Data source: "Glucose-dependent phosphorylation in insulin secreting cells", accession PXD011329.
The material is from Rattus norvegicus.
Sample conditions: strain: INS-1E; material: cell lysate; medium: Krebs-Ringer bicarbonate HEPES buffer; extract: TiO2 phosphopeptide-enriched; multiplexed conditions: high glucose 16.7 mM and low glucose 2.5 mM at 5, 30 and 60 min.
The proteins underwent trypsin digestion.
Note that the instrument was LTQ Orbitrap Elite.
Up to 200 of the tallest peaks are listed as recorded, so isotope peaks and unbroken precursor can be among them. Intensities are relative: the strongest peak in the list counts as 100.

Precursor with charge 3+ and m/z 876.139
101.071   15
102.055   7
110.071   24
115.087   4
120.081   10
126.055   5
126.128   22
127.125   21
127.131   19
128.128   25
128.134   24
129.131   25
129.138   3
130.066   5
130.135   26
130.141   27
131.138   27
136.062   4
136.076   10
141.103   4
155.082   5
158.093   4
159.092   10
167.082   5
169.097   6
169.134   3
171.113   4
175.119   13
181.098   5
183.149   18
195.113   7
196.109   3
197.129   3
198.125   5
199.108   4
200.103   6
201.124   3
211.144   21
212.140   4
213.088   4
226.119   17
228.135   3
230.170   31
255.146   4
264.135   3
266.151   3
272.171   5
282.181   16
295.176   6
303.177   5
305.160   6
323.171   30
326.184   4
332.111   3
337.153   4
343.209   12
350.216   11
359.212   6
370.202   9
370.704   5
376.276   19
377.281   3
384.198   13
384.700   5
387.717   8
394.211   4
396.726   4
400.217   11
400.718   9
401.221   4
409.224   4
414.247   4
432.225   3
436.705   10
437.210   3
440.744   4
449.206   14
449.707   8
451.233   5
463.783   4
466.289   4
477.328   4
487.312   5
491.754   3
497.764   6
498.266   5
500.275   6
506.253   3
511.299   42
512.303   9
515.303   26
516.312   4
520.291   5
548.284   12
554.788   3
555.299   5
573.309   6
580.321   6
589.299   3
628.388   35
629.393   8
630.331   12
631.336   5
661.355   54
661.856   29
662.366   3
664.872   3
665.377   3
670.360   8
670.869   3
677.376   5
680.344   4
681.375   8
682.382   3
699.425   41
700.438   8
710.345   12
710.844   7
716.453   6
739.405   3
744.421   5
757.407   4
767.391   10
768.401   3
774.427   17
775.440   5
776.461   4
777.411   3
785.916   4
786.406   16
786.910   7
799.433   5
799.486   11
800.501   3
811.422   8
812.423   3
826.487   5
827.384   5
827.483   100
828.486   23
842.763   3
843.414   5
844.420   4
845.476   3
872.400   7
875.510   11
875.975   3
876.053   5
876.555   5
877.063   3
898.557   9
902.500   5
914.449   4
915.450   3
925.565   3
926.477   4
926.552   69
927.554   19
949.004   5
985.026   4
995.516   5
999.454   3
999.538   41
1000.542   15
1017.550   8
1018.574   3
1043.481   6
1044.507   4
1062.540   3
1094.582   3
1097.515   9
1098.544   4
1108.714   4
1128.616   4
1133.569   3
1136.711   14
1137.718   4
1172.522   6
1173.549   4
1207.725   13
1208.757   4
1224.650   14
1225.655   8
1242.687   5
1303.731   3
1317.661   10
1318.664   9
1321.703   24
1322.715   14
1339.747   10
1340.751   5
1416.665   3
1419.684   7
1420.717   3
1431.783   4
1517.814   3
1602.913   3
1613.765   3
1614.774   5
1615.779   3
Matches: {"(+229.16)-EGVLAQVPLAPPQPGAPPS(+79.97)PAPAR": "very strong, 99%"}
Chemical formula: C113[13C]4H190N30[15N]O35P
Cleavages seen: 13 of 23
Neutral mass: 2625.395 Da
Order taken from the database: G2-V3, P8-A10, P11-Q13, P14-A16, P17-S19, P22-A23
Explained peaks: 101.071 Q immonium, 102.055 E immonium, 126.128 tag reporter, 127.125 tag reporter, 127.131 tag reporter, 128.128 tag reporter, 128.134 tag reporter, 129.131 tag reporter, 129.138 tag reporter, 130.135 tag reporter, 130.141 tag reporter, 131.138 tag reporter, 141.103 int AP-28, 155.082 int PG, 158.093 y1-17, 169.097 int AP, 169.134 int VP-28, 175.119 y1, 183.149 int PL-28, 195.113 int PP, 197.129 int VP, 198.125 int PQ-28, 200.103 int AQ, 211.144 int PL, 226.119 int PQ, 228.135 int QV, 230.170 whole tag, 266.151 int APP, 282.181 int PLA, 323.171 int PPQ, 326.184 y3-17, 343.209 y3, 359.212 b1, 387.717 y8-98^2+, 394.211 int APPQ, 414.247 y4, 436.705 y8^2+, 437.210 y8^2+ M+1, 451.233 int PQPGA, 487.312 a3, 500.275 y11-98^2+, 511.299 y5, 512.303 y5 M+1, 515.303 b3, 548.284 int PPQPGA, 580.321 y6-98, 628.388 b4, 629.393 b4 M+1, 661.355 y14-98^2+, 661.856 y14-98^2+ M+1, 677.376 y7-98, 699.425 b5, 710.345 y14^2+, 710.844 y14^2+ M+1, 774.427 y8-98, 799.486 a6, 827.483 b6, 828.486 b6 M+1, 872.400 y8, 898.557 a7, 926.552 b7, 927.554 b7 M+1, 999.538 y11-98, 1000.542 y11-98 M+1, 1097.515 y11, 1207.725 b10, 1224.650 y13-98, 1225.655 y13-98 M+1, 1321.703 y14-98, 1322.715 y14-98 M+1, 1419.684 y14